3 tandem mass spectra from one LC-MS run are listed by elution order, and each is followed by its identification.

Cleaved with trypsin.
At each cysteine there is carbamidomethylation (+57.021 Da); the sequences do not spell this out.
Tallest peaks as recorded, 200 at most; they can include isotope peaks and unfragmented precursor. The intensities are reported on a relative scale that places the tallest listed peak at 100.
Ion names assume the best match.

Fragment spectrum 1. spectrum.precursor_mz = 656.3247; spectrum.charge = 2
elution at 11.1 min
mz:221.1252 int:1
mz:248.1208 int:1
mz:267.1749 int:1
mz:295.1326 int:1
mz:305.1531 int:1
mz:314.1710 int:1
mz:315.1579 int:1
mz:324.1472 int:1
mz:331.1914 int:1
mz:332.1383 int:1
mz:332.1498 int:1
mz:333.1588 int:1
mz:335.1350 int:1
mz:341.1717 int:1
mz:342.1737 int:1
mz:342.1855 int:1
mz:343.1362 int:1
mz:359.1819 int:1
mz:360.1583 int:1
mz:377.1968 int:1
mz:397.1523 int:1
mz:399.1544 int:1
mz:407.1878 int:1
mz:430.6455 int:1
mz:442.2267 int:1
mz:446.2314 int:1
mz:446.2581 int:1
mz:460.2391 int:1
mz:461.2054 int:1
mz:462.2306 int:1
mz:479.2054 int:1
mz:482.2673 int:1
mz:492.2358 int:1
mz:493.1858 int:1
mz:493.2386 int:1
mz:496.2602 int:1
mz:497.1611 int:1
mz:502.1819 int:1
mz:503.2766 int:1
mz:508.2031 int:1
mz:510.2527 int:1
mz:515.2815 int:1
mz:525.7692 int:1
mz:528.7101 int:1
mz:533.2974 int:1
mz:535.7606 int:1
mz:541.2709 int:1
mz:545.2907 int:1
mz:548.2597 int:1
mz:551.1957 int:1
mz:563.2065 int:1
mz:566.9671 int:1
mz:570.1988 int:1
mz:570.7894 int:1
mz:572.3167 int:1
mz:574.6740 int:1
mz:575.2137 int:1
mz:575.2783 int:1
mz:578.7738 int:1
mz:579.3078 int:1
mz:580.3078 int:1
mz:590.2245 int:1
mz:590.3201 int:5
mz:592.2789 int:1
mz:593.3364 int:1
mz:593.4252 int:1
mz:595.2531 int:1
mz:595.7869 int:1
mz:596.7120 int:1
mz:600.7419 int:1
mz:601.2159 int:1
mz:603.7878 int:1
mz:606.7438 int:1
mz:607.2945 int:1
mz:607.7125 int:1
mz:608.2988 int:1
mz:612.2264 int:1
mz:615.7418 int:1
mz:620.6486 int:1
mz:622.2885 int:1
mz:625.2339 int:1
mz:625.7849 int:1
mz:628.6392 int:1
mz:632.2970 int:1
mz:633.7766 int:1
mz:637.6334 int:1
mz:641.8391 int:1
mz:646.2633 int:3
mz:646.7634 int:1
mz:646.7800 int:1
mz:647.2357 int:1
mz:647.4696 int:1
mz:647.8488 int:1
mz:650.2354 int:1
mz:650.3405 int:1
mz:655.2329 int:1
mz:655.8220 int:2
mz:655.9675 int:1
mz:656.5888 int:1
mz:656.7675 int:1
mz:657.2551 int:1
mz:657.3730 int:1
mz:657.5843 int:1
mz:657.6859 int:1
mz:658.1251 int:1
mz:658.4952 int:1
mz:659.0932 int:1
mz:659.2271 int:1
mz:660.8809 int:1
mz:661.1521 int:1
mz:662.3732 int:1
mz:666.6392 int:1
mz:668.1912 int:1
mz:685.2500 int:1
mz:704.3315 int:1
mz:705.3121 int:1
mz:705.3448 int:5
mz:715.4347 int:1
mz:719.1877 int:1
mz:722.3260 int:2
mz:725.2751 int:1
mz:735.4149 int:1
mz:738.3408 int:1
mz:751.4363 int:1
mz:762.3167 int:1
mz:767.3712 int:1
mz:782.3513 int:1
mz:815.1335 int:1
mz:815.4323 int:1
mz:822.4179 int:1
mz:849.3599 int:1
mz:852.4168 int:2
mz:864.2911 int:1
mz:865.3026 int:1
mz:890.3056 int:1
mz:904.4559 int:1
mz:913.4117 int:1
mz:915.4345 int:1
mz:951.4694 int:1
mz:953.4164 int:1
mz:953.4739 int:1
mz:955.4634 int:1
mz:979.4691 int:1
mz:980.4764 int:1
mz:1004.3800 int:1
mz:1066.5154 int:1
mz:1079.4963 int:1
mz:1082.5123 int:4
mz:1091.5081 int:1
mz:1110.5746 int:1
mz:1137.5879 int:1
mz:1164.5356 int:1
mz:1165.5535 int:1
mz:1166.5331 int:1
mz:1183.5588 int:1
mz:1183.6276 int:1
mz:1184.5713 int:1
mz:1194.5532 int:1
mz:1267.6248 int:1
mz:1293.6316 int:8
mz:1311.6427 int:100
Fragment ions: 533.2974 (y5), 590.3201 (y6), 705.3448 (y7), 852.4168 (y8), 953.4739 (y9), 1082.5123 (y10), 1183.5588 (y11), 592.2789 (y11²⁺), 460.2391 (b4), 607.2945 (b5), 722.3260 (b6), 979.4691 (b9), 1066.5154 (b10), 515.2815 (y5-H2O), 572.3167 (y6-H2O), 1165.5535 (y11-H2O), 1166.5331 (y11-NH3), 442.2267 (b4-H2O), 704.3315 (b6-H2O), 705.3121 (b6-NH3), 762.3167 (b7-NH3), 849.3599 (b8-NH3), 331.1914 (a3), 579.3078 (a5), 951.4694 (a9), 1311.6427 (precursor), 580.3078 (a5 isotope), 1184.5713 (y11 isotope)
Shortlist: {"KTETFDGSISAR": "good, 90%"}
PTMs: none; Bond coverage: 9 of 11; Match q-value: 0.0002

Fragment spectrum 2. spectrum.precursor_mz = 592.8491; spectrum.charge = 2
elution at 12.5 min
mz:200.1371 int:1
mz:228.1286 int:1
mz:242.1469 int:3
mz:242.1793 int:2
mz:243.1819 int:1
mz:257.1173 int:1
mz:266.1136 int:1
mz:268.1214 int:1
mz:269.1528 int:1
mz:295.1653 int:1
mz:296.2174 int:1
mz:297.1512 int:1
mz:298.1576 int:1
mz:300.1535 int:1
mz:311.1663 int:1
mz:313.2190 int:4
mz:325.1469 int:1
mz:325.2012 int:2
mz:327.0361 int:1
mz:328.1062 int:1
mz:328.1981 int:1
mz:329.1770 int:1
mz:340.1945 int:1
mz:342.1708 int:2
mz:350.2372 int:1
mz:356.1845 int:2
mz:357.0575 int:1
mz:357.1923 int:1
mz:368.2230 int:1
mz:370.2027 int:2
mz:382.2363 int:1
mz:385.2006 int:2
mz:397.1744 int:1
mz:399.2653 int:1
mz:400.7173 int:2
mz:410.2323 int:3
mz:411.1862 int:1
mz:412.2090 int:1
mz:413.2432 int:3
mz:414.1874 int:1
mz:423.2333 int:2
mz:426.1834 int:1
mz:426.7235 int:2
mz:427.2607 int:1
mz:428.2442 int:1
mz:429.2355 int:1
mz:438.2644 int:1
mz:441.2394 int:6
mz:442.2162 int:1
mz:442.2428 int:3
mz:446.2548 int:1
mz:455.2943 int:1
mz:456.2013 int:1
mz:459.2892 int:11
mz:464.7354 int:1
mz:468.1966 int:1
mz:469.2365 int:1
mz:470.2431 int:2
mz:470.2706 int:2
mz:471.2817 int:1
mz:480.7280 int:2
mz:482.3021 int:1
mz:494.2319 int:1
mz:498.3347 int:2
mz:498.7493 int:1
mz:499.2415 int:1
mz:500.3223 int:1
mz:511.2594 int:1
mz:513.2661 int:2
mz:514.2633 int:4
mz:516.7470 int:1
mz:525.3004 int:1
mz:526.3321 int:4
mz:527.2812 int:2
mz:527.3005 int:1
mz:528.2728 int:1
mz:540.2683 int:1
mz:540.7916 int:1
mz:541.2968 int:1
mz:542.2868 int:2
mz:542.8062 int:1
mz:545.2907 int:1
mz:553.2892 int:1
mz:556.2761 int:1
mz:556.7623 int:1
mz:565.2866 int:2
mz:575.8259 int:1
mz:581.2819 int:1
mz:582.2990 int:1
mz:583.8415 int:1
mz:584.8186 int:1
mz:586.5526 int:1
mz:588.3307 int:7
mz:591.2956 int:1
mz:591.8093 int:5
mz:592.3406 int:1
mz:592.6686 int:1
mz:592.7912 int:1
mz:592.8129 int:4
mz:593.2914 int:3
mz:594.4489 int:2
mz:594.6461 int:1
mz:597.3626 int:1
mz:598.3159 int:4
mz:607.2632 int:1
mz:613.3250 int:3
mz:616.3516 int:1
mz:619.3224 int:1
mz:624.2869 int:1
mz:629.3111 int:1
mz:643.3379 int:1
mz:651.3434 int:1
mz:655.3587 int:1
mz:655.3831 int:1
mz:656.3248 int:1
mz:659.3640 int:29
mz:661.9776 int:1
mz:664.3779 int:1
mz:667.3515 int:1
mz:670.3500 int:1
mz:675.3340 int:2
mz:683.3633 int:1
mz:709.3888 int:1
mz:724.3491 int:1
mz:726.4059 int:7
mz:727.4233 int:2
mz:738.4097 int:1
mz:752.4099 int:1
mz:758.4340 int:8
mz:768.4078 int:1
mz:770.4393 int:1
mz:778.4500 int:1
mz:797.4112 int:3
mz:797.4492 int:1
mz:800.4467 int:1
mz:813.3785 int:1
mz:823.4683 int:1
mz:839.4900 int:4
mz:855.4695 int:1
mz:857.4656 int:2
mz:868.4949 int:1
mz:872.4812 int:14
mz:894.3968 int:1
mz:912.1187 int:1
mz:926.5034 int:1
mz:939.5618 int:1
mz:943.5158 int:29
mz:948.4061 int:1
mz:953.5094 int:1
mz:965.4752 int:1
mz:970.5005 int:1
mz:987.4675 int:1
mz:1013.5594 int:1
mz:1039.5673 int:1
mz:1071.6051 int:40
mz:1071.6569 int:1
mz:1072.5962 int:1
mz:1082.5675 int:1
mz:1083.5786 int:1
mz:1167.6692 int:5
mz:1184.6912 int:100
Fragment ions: 459.2892 (y4), 588.3307 (y5), 659.3640 (y6), 758.4340 (y7), 872.4812 (y8), 943.5158 (y9), 1071.6051 (y10), 242.1793 (b2), 313.2190 (b3), 427.2607 (b4), 526.3321 (b5), 597.3626 (b6), 726.4059 (b7), 839.4900 (b8), 200.1371 (y2-H2O), 329.1770 (y3-NH3), 527.3005 (y10-H2O²⁺), 410.2323 (b4-NH3), 709.3888 (b7-NH3), 399.2653 (a4), 498.3347 (a5), 583.8415 (precursor-H2O²⁺), 1184.6912 (precursor), 242.1469 (LQ internal), 300.1535 (VAE internal), 413.2432 (KANV internal)
Shortlist: {"IKANVAELQAK": "firm, 99%"}
PTMs: none; Bond coverage: 8 of 10; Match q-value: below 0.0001

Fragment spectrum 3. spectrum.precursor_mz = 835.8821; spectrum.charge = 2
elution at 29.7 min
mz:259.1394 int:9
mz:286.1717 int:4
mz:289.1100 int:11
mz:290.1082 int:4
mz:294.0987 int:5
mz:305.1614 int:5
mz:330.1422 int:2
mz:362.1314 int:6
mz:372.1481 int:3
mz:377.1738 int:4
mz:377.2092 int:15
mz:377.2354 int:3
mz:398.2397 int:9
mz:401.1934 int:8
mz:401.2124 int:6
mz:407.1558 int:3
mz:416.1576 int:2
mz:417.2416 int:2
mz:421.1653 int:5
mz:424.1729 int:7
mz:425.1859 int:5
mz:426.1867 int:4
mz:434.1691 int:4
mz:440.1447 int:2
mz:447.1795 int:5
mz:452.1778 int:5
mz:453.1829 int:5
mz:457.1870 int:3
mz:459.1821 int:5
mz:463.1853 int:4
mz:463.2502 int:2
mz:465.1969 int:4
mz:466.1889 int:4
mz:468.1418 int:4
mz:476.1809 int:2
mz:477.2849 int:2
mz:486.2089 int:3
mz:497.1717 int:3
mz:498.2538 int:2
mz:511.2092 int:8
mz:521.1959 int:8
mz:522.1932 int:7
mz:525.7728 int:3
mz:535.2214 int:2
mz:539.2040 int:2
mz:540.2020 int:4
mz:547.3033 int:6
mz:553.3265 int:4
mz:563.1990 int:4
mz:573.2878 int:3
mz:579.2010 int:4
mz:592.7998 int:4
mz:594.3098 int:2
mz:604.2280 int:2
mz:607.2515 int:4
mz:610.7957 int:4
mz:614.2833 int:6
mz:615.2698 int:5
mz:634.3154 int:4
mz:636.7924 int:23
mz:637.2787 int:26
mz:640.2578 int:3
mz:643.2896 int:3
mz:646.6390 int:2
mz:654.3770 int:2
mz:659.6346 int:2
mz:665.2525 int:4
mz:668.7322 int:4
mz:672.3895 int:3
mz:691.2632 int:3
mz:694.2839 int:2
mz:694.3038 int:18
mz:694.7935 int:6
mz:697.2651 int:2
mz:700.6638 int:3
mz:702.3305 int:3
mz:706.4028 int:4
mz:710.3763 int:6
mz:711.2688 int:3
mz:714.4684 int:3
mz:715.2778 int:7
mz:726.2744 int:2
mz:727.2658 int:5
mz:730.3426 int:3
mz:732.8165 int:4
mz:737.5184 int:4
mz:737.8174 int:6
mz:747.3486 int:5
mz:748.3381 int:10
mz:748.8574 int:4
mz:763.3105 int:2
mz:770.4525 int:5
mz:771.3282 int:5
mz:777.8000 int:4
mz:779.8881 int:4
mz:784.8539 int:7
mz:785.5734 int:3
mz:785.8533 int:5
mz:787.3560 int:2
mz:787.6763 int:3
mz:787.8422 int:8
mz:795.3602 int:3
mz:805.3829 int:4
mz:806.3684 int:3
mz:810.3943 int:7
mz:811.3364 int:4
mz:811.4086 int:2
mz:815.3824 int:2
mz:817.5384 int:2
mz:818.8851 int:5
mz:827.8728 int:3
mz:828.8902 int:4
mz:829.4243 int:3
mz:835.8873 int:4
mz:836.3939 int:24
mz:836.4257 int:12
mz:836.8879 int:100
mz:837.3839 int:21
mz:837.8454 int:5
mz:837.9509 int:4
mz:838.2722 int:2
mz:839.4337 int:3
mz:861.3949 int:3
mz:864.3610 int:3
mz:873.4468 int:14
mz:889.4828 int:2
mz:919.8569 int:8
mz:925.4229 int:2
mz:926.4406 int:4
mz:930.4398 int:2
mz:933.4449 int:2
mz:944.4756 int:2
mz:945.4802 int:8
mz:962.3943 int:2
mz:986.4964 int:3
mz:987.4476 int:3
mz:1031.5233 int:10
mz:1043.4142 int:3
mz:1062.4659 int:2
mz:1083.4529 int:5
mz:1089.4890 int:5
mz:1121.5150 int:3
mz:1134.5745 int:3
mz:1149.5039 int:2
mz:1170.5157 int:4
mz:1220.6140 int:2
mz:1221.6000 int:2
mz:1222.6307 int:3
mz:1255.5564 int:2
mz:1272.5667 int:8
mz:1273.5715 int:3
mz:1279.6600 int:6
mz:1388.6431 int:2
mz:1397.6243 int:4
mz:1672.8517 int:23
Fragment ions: 377.2092 (y3), 710.3763 (y6), 873.4468 (y7), 944.4756 (y8), 1031.5233 (y9), 748.8574 (y14²⁺), 289.1100 (b4), 452.1778 (b5), 539.2040 (b6), 640.2578 (b7), 259.1394 (y2-NH3), 434.1691 (b5-H2O), 521.1959 (b6-H2O), 835.8873 (precursor²⁺)
Shortlist: {"SSGGYSTSAYYAVTTR": "good, 90%"}
PTMs: none; Bond coverage: 9 of 15; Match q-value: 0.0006